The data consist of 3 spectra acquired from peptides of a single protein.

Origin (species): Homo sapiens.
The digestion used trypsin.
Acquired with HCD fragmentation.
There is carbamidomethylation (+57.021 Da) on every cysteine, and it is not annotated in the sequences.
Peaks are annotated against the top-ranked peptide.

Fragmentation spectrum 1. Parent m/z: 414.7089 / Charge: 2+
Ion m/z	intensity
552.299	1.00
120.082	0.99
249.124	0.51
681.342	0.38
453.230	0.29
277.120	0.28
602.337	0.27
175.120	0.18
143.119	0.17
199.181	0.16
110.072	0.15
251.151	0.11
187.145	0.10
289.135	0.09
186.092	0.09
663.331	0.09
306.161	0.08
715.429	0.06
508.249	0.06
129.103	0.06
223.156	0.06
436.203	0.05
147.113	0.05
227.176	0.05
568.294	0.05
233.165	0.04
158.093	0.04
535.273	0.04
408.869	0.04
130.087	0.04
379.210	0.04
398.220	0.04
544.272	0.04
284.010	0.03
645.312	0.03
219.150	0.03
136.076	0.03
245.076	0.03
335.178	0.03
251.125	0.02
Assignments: F immonium 120.082; y1-NH3 158.093; y1 175.120; a2 249.124; b2 277.120; y2-NH3 289.135; y2 306.161; y3-NH3 436.203; y3 453.230; y4-NH3 535.273; y4 552.299; y5-H2O 663.331; y5 681.342
Peptide candidates:
1) FEVFMR (99%)

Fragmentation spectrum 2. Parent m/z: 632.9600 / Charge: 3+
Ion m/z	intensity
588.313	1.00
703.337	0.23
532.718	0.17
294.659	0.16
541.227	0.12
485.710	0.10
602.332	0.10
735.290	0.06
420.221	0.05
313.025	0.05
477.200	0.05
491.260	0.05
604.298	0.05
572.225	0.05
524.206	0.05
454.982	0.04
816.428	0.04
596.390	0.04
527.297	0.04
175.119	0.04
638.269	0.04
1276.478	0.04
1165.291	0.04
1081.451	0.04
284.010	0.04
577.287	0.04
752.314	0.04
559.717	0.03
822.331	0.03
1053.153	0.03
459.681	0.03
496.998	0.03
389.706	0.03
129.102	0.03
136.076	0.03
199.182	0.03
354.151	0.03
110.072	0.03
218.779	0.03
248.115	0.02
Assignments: H immonium 110.072; Y immonium 136.076; y1 175.119; b2-H2O 248.115; y6++ 294.659; y4 420.221; b8++ 477.200; y5 491.260; b9-NH3++ 532.718; b9++ 541.227; b5-NH3 572.225; y6 588.313; y7 703.337; b6-NH3 735.290; b6 752.314; y8 816.428; b9 1081.451
Peptide candidates:
1) QHHADYSNQLDPASGTR (99%)

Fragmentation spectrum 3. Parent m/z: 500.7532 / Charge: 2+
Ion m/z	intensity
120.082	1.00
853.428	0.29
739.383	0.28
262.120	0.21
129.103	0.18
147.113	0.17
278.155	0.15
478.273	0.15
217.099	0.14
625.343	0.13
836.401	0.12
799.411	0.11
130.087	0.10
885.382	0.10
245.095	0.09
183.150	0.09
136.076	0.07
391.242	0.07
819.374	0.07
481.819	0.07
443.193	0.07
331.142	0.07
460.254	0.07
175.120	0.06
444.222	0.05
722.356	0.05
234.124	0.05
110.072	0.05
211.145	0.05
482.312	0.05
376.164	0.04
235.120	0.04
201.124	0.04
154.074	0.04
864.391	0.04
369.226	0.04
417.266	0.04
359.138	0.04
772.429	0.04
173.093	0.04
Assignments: F immonium 120.082; y1-H2O 129.103; y1-NH3 130.087; y1 147.113; int(SL) 201.124; a2 234.124; b2-NH3 245.095; b2 262.120; y2 278.155; b3-NH3 359.138; b3 376.164; y3 391.242; y4 478.273; y5 625.343; y6-NH3 722.356; y6 739.383; y7-NH3 836.401; y7 853.428
Peptide candidates:
1) FNNFSLMK (99%)

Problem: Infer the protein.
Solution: GREB1-like protein (GREB1L, Q9C091).